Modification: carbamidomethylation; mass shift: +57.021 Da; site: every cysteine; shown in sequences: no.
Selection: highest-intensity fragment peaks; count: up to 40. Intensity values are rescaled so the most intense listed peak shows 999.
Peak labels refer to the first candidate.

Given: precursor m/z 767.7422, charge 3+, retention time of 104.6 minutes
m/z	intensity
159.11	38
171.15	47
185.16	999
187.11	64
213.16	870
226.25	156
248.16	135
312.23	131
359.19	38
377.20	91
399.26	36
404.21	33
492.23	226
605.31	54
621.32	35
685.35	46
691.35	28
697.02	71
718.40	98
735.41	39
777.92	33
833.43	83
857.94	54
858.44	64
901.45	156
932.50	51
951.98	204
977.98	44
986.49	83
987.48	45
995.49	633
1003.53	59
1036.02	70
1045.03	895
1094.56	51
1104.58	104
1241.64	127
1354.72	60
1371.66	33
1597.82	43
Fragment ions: 185.16 (a_2), 1045.03 (y_19 2+), 213.16 (b_2), 995.49 (y_18 2+), 492.23 (y_4), 951.98 (y_17 2+), 901.45 (y_16 2+), 248.16 (y_2), 312.23 (b_3), 1241.64 (y_11), 1104.58 (y_10), 718.40 (y_6), 377.20 (y_3), 833.43 (y_7), 697.02 (y_19 3+), 1036.02 (y_19-H2O 2+), 858.44 (y_15 2+ isotope), 187.11 (internal VS), 1354.72 (y_12), 1003.53 (y_9), 605.31 (y_5), 857.94 (y_15 2+), 932.50 (y_8), 1094.56 (y_20 2+), 159.11 (internal VS-CO), 359.19 (y_3-H2O), 399.26 (b_4), 621.32 (y_11 2+), 777.92 (y_14 2+)
Best hit: LVVSTSCSLLHTAVDLIN(+0.98)ETK
Probability correct: 0.99
Not ruled out: none
Mods: deamidation on N18 | Precursor error: +5.0 ppm | Share of listed intensity explained: 90% | Backbone bonds with an ion: 18 of 20 | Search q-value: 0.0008 | Observed mass: 2300.205 Da | Residues whose order the peaks leave open: S8-L9, T20-K21

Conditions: This one is from Arabidopsis thaliana. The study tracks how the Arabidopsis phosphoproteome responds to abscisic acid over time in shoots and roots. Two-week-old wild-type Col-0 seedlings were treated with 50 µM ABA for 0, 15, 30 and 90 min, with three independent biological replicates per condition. Sample details: strain: Col-0; genotype: wild type; material: shoot; treatment: abscisic acid (ABA); dose: 50 µM; time: 90 min; extract: phosphopeptide enrichment (HAMMOC). Protein cleavage by trypsin. Measured on Q Exactive (HCD).